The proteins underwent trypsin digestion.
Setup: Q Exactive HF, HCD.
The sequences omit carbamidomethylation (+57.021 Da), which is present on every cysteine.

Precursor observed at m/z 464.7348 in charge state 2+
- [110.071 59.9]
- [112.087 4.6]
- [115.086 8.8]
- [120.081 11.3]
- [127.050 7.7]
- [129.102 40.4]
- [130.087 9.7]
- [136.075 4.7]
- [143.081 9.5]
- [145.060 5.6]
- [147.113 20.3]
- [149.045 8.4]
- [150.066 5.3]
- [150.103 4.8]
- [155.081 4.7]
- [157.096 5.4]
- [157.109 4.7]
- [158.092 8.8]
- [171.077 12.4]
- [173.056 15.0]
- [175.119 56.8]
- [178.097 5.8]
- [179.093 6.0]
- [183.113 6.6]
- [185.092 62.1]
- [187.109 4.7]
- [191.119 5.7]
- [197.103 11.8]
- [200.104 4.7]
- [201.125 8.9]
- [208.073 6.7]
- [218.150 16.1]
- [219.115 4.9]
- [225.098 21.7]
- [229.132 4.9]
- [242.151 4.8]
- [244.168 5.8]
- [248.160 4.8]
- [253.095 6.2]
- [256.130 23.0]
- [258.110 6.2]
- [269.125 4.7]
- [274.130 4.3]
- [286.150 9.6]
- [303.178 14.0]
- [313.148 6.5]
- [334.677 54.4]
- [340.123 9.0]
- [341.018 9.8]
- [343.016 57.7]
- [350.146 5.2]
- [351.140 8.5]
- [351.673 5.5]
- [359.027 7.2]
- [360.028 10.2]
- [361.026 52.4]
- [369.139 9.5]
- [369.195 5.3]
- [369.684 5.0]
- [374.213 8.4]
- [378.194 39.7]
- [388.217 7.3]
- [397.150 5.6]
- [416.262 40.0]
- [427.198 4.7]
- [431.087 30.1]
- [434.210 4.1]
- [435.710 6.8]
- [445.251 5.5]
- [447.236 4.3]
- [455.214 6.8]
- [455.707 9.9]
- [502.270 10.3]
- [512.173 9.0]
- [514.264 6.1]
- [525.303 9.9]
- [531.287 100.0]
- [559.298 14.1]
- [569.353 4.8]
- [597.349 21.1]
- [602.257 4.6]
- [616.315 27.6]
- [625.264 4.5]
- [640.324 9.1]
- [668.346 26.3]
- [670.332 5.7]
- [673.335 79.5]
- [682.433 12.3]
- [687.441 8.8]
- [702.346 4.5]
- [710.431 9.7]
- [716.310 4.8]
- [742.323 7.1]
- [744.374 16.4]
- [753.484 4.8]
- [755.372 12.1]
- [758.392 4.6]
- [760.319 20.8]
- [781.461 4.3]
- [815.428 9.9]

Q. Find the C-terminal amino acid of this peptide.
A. Arginine (R).

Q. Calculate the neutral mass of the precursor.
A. 927.455 Da, from (m/z − 1.00728) × 2.

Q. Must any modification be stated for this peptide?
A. Yes. Mods: acetylation on the N-terminus.

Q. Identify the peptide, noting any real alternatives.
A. [Acetyl]-AAAGGGGAAAGR (0.99)

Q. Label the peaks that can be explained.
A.
ion	m/z
immonium R-NH3	112.087
a2+	157.096
y1-H2O+	157.109
y1-NH3+	158.092
y1+	175.119
b2+	185.092
int(AAG)	200.104
b3+	256.130
y3-NH3+	286.150
y3+	303.178
b4+	313.148
y4+	374.213
b6+	427.198
y5+	445.251
y6+	502.270
y7+	559.298
y8+	616.315
y9+	673.335
y10+	744.374

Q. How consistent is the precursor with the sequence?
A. The error is +3.0 ppm, given a calculated m/z of 464.7334.